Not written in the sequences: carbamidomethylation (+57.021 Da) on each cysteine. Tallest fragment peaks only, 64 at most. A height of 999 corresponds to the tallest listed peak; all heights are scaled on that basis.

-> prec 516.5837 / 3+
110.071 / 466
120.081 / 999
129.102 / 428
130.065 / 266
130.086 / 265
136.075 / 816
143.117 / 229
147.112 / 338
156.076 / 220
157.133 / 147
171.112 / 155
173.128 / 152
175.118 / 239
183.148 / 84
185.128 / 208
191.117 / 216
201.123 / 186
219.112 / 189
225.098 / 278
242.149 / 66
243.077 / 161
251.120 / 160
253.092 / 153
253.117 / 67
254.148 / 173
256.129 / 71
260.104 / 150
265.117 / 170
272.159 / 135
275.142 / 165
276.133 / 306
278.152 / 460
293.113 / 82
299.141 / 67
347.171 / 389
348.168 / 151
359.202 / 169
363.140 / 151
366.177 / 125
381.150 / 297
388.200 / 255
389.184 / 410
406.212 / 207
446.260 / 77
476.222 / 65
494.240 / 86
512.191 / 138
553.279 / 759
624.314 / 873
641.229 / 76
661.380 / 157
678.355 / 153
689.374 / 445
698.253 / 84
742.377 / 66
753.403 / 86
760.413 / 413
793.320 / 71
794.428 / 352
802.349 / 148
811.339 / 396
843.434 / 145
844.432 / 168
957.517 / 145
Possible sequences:
1. LN[Deamidated]HQMEGLAFQMK: probable, 90%
2. LNHQ[Deamidated]MEGLAFQMK: unlikely, 5%
Localization is not certain.
Modified residues: deamidation on N2 | Calculated mass: 1546.7272 Da | Mass error: +1.3 ppm | Intensity explained: 64% | Bonds covered: 9 of 12 | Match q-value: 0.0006
Assigned peaks under the best match: 110.071 imm. H; 120.081 imm. F; 129.102 y1-H2O; 130.086 y1-NH3; 143.117 internal GL-CO; 147.112 y1; 157.133 internal LA-CO; 171.112 internal GL; 185.128 internal LA; 191.117 internal AF-CO; 201.123 a2; 219.112 internal AF; 225.098 internal N[Deamidated]H-CO; 242.149 internal GLA; 253.092 internal N[Deamidated]H; 260.104 internal QM; 276.133 internal FQ; 278.152 y2; 347.171 internal AFQ; 348.168 b3-H2O; 366.177 b3; 381.150 internal N[Deamidated]HQ; 388.200 y3-H2O; 389.184 y3-NH3; 406.212 y3; 476.222 b4-H2O; 494.240 b4; 512.191 internal N[Deamidated]HQM; 553.279 y4; 624.314 y5; 793.320 b7-H2O; 794.428 y7; 811.339 b7

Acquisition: Digestion enzyme: trypsin. Spectrometer: Q Exactive Plus.